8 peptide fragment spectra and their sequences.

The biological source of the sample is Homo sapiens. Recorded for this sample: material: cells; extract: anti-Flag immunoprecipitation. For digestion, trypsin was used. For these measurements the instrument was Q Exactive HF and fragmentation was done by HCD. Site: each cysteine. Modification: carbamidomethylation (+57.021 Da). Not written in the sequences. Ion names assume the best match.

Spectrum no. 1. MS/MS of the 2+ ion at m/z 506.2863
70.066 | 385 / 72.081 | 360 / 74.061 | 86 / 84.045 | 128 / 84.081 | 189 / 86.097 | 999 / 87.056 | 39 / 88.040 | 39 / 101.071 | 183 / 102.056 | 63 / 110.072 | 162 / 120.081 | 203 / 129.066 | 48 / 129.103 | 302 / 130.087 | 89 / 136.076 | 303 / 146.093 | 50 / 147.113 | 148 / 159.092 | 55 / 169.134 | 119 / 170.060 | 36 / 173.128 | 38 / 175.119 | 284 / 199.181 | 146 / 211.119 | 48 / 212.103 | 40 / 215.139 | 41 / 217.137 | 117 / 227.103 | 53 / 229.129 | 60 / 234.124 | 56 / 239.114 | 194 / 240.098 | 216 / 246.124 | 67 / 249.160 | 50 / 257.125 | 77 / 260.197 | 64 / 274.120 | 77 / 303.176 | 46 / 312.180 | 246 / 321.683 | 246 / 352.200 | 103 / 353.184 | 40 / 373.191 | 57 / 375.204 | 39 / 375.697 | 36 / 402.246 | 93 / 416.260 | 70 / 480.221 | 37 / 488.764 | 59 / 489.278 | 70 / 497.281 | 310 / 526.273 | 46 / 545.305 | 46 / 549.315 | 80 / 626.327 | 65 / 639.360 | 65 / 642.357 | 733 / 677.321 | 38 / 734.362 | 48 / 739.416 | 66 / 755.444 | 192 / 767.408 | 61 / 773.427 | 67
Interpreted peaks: 86.10 Imm-L/I, 642.36 y5, 70.07 Imm-P, 497.28 prec-H2O²⁺, 175.12 y1, 321.68 y5²⁺, 240.10 b2-NH3, 239.11 b2-H2O, 755.44 y6, 101.07 a1, 84.05 Imm-E-H2O, 352.20 b3-H2O, 257.13 b2, 416.26 y3, 102.06 Imm-E, 229.13 a2, 227.10 internal PE, 545.31 y4, 303.18 y2, 353.18 b3-NH3
Possible identities: {"QQLPEIQR": "99%"}

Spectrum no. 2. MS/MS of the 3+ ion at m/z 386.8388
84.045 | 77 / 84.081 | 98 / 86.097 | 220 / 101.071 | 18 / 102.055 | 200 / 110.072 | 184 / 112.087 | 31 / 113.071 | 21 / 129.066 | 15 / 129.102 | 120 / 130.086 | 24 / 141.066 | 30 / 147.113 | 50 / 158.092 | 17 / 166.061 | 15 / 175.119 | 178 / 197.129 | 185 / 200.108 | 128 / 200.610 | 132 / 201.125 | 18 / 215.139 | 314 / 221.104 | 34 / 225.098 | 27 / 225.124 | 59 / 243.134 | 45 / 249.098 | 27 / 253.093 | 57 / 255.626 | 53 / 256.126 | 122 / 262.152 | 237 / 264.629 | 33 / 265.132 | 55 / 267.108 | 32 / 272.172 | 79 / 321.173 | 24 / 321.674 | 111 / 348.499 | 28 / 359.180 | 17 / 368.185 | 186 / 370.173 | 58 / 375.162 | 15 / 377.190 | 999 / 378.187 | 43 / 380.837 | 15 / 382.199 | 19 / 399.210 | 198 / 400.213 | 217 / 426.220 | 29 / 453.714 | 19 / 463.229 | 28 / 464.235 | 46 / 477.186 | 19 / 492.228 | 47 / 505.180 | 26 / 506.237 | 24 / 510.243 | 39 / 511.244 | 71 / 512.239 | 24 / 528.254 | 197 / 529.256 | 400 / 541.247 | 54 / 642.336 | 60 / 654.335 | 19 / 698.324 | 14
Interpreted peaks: 86.10 Imm-L/I, 110.07 Imm-H, 175.12 y1, 253.09 b2, 541.25 y4, 112.09 Imm-R-NH3, 426.22 y3, 348.50 y8³⁺, 225.10 a2, 505.18 b4, 453.71 y7²⁺, 477.19 a4, 654.34 y5, 158.09 y1-NH3, 380.84 prec-H2O³⁺
Possible identities: {"DHDHLDNHR": "90%"}

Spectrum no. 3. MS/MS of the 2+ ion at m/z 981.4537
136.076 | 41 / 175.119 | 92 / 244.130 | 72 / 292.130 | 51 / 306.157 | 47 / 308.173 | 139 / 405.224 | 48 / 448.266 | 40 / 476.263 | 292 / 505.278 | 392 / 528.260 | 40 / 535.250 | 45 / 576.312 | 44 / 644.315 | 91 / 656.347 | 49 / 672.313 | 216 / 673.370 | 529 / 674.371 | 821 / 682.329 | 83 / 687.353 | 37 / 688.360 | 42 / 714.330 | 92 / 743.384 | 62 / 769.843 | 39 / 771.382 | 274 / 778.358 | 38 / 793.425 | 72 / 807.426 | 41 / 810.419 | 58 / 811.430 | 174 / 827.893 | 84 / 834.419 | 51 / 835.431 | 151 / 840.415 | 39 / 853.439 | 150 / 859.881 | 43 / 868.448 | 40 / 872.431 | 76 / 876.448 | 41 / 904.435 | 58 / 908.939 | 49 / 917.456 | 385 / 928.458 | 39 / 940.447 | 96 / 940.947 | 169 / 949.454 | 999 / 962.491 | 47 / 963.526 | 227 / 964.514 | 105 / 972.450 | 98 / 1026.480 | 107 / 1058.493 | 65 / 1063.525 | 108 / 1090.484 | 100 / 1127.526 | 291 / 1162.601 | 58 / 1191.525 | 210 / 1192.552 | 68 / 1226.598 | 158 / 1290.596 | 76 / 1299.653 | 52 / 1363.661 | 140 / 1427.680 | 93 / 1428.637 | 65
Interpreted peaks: 949.45 prec-CH4SO²⁺, 1127.53 y11-CH4SO, 771.38 b7, 672.31 b6, 1191.53 y11, 1226.60 y12-CH4SO, 1363.66 y13-CH4SO, 1026.48 y10-CH4SO, 1090.48 y10, 972.45 prec-H2O²⁺, 714.33 y13²⁺, 175.12 y1, 644.32 a6, 682.33 y13-CH4SO²⁺, 872.43 b8, 1290.60 y12, 244.13 b3, 1058.49 b10, 743.38 a7, 535.25 b5, 136.08 Imm-Y, 840.42 y8-CH4SO, 769.84 y14-NH3²⁺, 778.36 y14²⁺
Possible identities: {"SGVYQHVTGEM(ox)M(ox)GGHAIR": "90%"}

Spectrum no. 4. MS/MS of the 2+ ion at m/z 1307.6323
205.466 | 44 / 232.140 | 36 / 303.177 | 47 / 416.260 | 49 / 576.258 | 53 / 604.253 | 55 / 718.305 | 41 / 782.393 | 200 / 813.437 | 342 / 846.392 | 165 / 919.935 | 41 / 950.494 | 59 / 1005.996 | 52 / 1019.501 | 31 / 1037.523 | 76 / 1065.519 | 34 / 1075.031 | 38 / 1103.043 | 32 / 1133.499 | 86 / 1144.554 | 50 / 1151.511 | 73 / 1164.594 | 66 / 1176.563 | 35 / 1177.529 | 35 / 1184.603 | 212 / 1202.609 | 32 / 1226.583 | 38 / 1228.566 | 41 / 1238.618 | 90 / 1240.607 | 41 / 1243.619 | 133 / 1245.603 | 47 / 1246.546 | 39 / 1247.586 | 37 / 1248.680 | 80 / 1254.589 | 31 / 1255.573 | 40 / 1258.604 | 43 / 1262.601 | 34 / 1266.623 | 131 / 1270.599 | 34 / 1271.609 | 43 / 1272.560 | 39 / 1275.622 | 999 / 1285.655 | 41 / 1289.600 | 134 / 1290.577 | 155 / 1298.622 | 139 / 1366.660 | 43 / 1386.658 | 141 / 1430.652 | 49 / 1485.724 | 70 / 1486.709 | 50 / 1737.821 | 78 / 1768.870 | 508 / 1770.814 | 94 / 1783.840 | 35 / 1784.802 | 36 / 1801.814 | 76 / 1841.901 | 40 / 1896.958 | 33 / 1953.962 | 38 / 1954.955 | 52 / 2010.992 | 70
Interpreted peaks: 1275.62 prec-CH4SO²⁺, 1768.87 y15, 813.44 y7, 1184.60 y10, 782.39 b8-CH4SO, 846.39 b8, 1386.66 y12, 1298.62 prec-H2O²⁺, 1737.82 b16-CH4SO, 1801.81 b16, 1037.52 y9, 1485.72 y13, 2010.99 y18, 1164.59 b11-CH4SO, 950.49 y8, 604.25 b5, 576.26 a5, 1006.00 y18²⁺, 1954.96 y17 iso1, 1144.55 y21-CH4SO²⁺, 1430.65 b13, 416.26 y4, 303.18 y3, 1366.66 b13-CH4SO, 718.31 b7, 1953.96 y17, 232.14 y2, 1784.80 b16-NH3, 1176.56 y21²⁺, 1065.52 y19-H2O²⁺, 1896.96 y16, 1103.04 y20²⁺, 1019.50 y9-H2O
Possible identities: {"VYM(ox)GHGGKPWVSDFSHPHYLAGR": "99%"}

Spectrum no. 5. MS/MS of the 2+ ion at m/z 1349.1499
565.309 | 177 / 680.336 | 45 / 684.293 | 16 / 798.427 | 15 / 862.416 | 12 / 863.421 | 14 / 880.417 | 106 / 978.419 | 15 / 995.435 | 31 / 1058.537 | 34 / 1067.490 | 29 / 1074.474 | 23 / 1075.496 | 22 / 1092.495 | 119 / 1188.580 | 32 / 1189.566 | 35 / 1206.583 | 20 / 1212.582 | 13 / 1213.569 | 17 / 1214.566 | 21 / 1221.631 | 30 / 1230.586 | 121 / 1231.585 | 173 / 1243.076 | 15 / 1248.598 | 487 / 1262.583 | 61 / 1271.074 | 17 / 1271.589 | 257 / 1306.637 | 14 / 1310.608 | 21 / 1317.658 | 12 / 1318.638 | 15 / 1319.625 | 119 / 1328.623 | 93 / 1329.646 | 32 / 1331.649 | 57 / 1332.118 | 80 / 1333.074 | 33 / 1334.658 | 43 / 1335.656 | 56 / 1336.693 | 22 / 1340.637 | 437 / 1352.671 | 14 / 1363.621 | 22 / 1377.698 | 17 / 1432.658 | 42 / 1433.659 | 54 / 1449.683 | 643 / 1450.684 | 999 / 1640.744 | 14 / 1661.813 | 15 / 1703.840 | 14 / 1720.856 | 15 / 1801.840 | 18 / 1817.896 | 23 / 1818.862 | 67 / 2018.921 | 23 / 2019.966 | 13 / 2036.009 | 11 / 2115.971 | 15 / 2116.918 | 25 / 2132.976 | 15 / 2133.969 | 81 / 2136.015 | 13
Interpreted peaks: 1450.68 b13 iso1, 1449.68 b13, 1248.60 y11, 1340.64 prec-NH3²⁺, 565.31 y5, 1231.59 y11-NH3, 1230.59 y11-H2O, 880.42 y8, 1262.58 y23-NH3²⁺, 1335.66 b12 iso1, 1433.66 b13-NH3 iso1, 680.34 y6, 1334.66 b12, 1432.66 b13-NH3, 1058.54 b10, 1188.58 b11-NH3, 995.44 y9, 1363.62 y12, 1271.07 y23²⁺, 684.29 internal PRDAED, 2132.98 b19, 2115.97 b19-NH3, 978.42 y9-NH3, 862.42 y8-H2O
Possible identities: {"RGGPPFAFVEFEDPRDAEDAVYGR": "90%"}

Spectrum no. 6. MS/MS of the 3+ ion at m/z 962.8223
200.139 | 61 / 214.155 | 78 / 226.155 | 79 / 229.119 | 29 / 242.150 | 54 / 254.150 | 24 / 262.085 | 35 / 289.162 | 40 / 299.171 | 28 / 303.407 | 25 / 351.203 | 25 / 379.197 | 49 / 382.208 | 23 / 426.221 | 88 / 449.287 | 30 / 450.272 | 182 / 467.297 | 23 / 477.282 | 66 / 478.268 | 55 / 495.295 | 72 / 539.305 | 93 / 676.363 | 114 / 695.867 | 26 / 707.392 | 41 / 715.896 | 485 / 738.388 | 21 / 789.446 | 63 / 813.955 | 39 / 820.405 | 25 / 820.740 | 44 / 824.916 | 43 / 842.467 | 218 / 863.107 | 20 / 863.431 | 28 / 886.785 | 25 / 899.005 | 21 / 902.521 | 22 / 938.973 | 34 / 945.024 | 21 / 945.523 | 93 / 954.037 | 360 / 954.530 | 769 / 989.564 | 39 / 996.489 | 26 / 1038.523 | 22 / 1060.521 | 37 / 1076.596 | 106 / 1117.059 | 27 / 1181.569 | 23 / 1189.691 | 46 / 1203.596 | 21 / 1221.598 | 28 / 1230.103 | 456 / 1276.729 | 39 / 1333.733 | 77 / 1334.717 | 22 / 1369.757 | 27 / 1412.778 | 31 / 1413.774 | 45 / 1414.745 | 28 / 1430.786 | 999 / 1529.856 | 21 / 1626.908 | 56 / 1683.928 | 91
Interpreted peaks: 1230.10 y20²⁺, 824.92 y13²⁺, 1060.52 y17²⁺, 938.97 y15²⁺, 229.12 b2, 1221.60 b11-NH3, 1117.06 y18²⁺, 996.49 y16²⁺, 695.87 y11²⁺, 886.79 y22³⁺, 254.15 b5-H2O²⁺, 1181.57 y19²⁺, 863.11 y21³⁺
Possible identities: {"LDAKPELQDLDEEFRENNIEIVTR": "90%"}

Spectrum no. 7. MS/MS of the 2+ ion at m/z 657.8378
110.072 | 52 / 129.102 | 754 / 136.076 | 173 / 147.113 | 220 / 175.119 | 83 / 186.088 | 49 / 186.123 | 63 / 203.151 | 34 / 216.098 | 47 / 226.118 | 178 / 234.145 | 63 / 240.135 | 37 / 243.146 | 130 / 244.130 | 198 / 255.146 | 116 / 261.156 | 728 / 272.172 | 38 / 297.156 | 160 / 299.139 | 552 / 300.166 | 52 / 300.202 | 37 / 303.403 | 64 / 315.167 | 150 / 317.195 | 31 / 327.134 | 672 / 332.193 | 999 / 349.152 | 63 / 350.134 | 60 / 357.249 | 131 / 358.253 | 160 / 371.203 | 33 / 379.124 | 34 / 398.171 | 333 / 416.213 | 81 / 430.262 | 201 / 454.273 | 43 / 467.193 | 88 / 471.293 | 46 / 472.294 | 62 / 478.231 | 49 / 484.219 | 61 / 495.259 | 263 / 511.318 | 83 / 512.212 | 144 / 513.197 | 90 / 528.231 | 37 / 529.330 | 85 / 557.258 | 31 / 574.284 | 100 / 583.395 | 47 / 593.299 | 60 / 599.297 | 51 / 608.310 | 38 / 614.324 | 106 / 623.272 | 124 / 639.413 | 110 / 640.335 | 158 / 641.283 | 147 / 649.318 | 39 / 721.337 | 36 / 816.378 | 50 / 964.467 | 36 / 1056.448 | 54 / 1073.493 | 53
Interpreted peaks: 129.10 y1-H2O, 147.11 y1, 574.28 y5, 234.15 y2, 1056.45 y9-NH3, 1073.49 y9, 816.38 y7, 649.32 prec-NH3²⁺, 371.20 b6²⁺, 557.26 y5-NH3
Possible identities: {"KIQENQPENSK": "90%"}

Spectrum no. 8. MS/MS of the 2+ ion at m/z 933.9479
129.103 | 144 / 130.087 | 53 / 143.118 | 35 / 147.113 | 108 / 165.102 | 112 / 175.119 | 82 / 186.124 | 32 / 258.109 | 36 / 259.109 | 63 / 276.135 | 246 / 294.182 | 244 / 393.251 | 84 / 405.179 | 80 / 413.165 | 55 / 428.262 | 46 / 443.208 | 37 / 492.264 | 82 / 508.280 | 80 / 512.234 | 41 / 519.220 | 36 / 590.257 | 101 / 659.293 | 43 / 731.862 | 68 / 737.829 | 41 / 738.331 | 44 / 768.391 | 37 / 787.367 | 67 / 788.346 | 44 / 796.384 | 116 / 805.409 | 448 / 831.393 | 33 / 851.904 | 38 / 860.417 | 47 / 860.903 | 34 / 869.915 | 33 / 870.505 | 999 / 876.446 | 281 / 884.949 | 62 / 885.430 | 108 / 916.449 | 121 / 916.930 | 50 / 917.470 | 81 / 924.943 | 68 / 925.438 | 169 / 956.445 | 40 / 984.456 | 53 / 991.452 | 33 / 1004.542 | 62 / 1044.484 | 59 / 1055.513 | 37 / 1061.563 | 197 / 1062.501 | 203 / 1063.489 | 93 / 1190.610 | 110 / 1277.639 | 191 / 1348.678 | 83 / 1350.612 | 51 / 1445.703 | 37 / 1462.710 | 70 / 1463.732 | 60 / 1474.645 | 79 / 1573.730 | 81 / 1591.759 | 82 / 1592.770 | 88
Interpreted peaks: 805.41 y7, 876.45 y8, 276.14 b2, 294.18 y2, 1062.50 b10, 1061.56 y10, 1277.64 y12, 925.44 prec-NH3²⁺, 129.10 y1-H2O, 796.38 y15²⁺, 1190.61 y11, 147.11 y1, 590.26 b5, 1592.77 y15 iso1, 393.25 y3, 1348.68 y13, 1591.76 y15, 1573.73 b15, 508.28 y4, 405.18 b3, 1474.65 b14, 1462.71 y14, 731.86 y14²⁺, 924.94 prec-H2O²⁺, 787.37 b15²⁺, 259.11 b2-NH3, 1004.54 y9, 1044.48 b10-H2O, 413.17 internal PAED, 130.09 y1-NH3, 860.42 y16²⁺, 738.33 b14²⁺ iso1, 512.23 internal PAEDV, 737.83 b14²⁺, 1445.70 y14-NH3, 519.22 b4, 258.11 internal QE, 860.90 b16²⁺, 991.45 b9, 186.12 internal GK
Possible identities: {"FQENASEGKAPAEDVFK": "99%"}